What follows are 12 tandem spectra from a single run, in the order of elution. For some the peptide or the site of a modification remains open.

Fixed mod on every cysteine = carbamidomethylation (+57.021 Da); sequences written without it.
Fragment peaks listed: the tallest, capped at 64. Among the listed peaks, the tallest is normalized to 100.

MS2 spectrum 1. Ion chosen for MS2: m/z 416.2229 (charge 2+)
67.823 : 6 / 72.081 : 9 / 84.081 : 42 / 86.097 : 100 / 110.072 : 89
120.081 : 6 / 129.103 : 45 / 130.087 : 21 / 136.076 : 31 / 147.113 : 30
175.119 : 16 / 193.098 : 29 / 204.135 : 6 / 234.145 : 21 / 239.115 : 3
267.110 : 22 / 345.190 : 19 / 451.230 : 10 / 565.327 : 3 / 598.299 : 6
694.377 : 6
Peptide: HELAFSK, probability 0.99
Modified residues: none
Intensity explained: 77%
Backbone bonds with an ion: 5 of 6
Peak annotations: [(86.097, "immonium L/I"), (110.072, "immonium H"), (129.103, "y1-H2O"), (84.081, "immonium K-NH3"), (147.113, "y1"), (267.110, "b2"), (234.145, "y2"), (130.087, "y1-NH3"), (451.230, "b4"), (120.081, "immonium F"), (694.377, "y6"), (598.299, "b5"), (239.115, "a2")]

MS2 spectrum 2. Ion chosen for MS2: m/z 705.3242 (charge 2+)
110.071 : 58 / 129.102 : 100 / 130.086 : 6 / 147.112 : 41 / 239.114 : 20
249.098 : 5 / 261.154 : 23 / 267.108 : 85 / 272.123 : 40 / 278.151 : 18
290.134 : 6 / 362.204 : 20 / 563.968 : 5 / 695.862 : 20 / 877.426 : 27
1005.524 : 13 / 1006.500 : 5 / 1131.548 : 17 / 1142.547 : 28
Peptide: HEYKESIDEMK selected as M+1, probability 0.85
Modified residues: none
Intensity explained: 67%
Backbone bonds with an ion: 3 of 10
Peak annotations: [(129.102, "y1-H2O"), (267.108, "b2"), (110.071, "immonium H"), (147.112, "y1"), (1142.547, "y9"), (239.114, "a2"), (278.151, "y2"), (130.086, "y1-NH3"), (249.098, "b2-H2O")]

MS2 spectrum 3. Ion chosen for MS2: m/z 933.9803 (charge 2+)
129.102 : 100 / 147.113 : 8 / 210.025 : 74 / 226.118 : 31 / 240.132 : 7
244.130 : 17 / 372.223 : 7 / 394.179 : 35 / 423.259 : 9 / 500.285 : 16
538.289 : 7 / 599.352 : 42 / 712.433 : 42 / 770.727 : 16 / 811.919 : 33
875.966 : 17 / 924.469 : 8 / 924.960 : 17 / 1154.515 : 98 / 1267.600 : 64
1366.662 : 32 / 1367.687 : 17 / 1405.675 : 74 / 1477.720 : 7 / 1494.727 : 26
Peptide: DKKQVIGDEISDDYIK selected as M+1, probability 0.99
Modified residues: none
Intensity explained: 72%
Backbone bonds with an ion: 9 of 15
Peak annotations: [(129.102, "y1-H2O"), (1154.515, "y10"), (1267.600, "y11"), (599.352, "b5"), (712.433, "b6"), (811.919, "y14²⁺"), (1366.662, "y12"), (226.118, "b2-H2O"), (1494.727, "y13"), (244.130, "b2"), (875.966, "y15²⁺"), (924.960, "precursor-NH3²⁺"), (500.285, "b4"), (423.259, "y3"), (924.469, "precursor-H2O²⁺"), (147.113, "y1"), (538.289, "y4"), (372.223, "b3"), (1477.720, "y13-NH3")]

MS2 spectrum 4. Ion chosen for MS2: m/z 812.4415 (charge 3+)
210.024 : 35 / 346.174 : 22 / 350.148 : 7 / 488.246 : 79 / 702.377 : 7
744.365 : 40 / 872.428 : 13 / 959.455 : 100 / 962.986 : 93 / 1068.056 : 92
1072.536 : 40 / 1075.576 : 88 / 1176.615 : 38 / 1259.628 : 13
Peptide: AVKPIPEGQHSITPYLAINDAAK selected as M+2, probability 0.60
Peak annotations: [(962.986, "y18²⁺"), (1068.056, "y20²⁺"), (1075.576, "y10"), (1176.615, "y11"), (702.377, "y7")]

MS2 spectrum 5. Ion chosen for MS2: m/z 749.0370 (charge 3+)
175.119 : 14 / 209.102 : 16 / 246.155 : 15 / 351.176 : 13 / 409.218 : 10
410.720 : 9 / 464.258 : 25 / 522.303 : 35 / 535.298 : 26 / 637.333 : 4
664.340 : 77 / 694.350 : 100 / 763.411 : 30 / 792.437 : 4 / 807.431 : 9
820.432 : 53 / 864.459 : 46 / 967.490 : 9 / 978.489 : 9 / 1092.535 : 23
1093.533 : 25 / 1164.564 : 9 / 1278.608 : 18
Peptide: HAAALAEVGFNANN(+0.98)GIGDLYAR, probability 0.55; else HAAALAEVGFNAN(+0.98)NGIGDLYAR, probability 0.35
Peak annotations (top candidate): [(694.350, "y6"), (664.340, "b7"), (820.432, "b9"), (864.459, "y8"), (522.303, "y4"), (763.411, "b8"), (535.298, "b6"), (1093.533, "y10"), (464.258, "b5"), (1278.608, "y12"), (209.102, "b2"), (246.155, "y2"), (175.119, "y1"), (351.176, "b4"), (409.218, "y3"), (410.720, "b9²⁺"), (967.490, "b10"), (1164.564, "y11"), (807.431, "y7"), (792.437, "a9"), (637.333, "y5")]

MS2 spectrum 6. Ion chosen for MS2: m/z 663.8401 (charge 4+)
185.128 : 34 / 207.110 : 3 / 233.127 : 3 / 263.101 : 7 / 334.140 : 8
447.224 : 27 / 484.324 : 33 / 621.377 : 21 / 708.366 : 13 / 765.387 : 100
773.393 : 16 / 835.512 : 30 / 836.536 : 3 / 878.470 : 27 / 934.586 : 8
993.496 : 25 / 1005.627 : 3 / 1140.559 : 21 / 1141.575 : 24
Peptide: VSFPAEFHAQTACEAAVTLHPLVR selected as M+1, probability 0.90
Modified residues: only the fixed ones
Intensity explained: 27%
Backbone bonds with an ion: 6 of 23
Peak annotations: [(484.324, "y4"), (835.512, "y7"), (621.377, "y5"), (773.393, "y21³⁺"), (934.586, "y8"), (1005.627, "y9")]

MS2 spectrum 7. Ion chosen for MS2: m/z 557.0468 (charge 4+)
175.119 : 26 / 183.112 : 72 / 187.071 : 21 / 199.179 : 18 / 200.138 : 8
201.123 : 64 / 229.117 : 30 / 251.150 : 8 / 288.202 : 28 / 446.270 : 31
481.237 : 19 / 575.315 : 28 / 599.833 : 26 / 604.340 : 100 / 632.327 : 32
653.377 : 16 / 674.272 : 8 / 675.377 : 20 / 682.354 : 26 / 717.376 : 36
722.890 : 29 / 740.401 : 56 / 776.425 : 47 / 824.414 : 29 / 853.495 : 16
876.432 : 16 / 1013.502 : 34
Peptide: VEQLHFGGGTPTFLSHVELR selected as M+1, probability 0.90
Modified residues: none
Intensity explained: 31%
Backbone bonds with an ion: 7 of 19
Peak annotations: [(201.123, "a2"), (740.401, "y6"), (229.117, "b2"), (288.202, "y2"), (175.119, "y1"), (599.833, "y10²⁺"), (653.377, "y5"), (853.495, "y7")]

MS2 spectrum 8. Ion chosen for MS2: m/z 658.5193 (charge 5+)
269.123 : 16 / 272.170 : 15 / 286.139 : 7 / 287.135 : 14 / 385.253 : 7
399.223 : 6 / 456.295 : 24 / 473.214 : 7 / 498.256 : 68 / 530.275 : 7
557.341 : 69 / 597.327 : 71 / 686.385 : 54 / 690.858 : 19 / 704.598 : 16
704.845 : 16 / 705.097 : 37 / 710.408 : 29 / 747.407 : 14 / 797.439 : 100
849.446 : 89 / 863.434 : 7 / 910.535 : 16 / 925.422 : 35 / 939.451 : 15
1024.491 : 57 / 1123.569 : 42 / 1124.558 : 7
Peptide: ASQWPMEAGNTLHIHDGTGADSTLSLVWHR selected as M+1, probability 0.60
Peak annotations: [(797.439, "y6"), (597.327, "y4"), (498.256, "y3"), (710.408, "y5"), (269.123, "b3-H2O"), (910.535, "y7"), (287.135, "b3"), (473.214, "b4"), (399.223, "y6²⁺")]

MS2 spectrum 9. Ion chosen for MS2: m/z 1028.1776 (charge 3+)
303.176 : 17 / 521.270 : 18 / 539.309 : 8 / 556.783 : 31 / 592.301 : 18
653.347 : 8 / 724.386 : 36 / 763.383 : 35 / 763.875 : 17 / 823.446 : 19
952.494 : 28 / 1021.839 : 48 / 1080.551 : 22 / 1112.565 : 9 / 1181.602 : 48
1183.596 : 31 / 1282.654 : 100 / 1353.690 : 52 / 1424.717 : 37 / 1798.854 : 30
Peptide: QRVETEQVAAAVN(+0.98)QMAATTQEVANHVQR selected as M+2, probability 0.65; else QRVETEQVAAAVNQ(+0.98)MAATTQEVANHVQR selected as M+2, probability 0.25
Peak annotations (top candidate): [(1282.654, "b12"), (1353.690, "y12"), (1021.839, "precursor-NH3³⁺"), (1181.602, "y10"), (1424.717, "y13"), (724.386, "y6"), (763.383, "b14²⁺"), (556.783, "b10²⁺"), (1183.596, "b11"), (1798.854, "b17"), (952.494, "y8"), (1080.551, "y9"), (823.446, "y7"), (592.301, "b11²⁺"), (521.270, "b9²⁺"), (303.176, "y2"), (1112.565, "b10"), (539.309, "y4"), (653.347, "y5")]

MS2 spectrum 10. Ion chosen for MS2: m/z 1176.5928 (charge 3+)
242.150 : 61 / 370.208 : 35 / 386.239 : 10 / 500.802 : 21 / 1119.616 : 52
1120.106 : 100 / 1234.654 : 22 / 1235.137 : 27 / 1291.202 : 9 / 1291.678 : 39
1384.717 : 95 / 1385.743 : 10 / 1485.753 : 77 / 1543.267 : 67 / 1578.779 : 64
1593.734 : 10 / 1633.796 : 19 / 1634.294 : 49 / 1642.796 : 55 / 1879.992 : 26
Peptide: LQQADSDWIDDGLQLVEQGQ(+0.98)LGDGLKEELRR selected as M+2, probability 0.30; else LQQADSDWIDDGLQLVEQ(+0.98)GQLGDGLKEELRR selected as M+2, probability 0.30; else LQQADSDWIDDGLQ(+0.98)LVEQGQLGDGLKEELRR selected as M+2, probability 0.30
Peak annotations (top candidate): [(1120.106, "y20²⁺"), (1384.717, "y24²⁺"), (1485.753, "y26²⁺"), (1543.267, "y27²⁺"), (1578.779, "y28²⁺"), (242.150, "b2"), (1642.796, "y29²⁺"), (1634.294, "y29-NH3²⁺"), (1291.678, "y23²⁺"), (370.208, "b3"), (1235.137, "y22²⁺"), (500.802, "y8²⁺"), (1633.796, "y29-H2O²⁺")]

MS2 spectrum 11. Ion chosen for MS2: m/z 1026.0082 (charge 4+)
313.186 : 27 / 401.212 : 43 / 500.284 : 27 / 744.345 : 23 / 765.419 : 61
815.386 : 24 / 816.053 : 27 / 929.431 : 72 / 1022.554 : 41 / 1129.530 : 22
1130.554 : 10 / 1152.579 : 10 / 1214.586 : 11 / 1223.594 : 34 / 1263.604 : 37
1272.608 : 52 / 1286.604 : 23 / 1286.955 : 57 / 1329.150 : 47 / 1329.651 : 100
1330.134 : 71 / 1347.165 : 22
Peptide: LQAFLDADELHEEALDYVAAHGYLTALSINAEDVPER selected as M+2, probability 0.60
Peak annotations: [(929.431, "y8"), (401.212, "y3"), (500.284, "y4"), (313.186, "b3"), (815.386, "y7"), (1286.604, "b23²⁺"), (744.345, "y6"), (1129.530, "y10")]

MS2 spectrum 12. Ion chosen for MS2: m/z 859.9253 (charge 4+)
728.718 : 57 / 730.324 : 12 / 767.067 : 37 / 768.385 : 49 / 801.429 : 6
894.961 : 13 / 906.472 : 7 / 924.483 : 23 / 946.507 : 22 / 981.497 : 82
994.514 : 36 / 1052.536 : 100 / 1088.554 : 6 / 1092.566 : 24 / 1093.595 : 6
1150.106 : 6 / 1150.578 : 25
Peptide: GLEVVEHAASIGTLQMGEFAEN(+0.98)VAGGVDTYTLR selected as M+1, probability 0.25; else GLEVVEHAASIGTLQMGEFAENVAGGVDTYTLR selected as M+2, probability 0.25; else GLEVVEHAASIGTLQ(+0.98)MGEFAENVAGGVDTYTLR selected as M+1, probability 0.10
Peak annotations (top candidate): [(1052.536, "y10"), (981.497, "y9"), (768.385, "y6"), (924.483, "y8"), (906.472, "b9"), (1088.554, "b11-H2O")]

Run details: The sample originates from Pseudomonas putida KT2440. Protein cleavage by trypsin. Mass spectrometer: LTQ Orbitrap XL.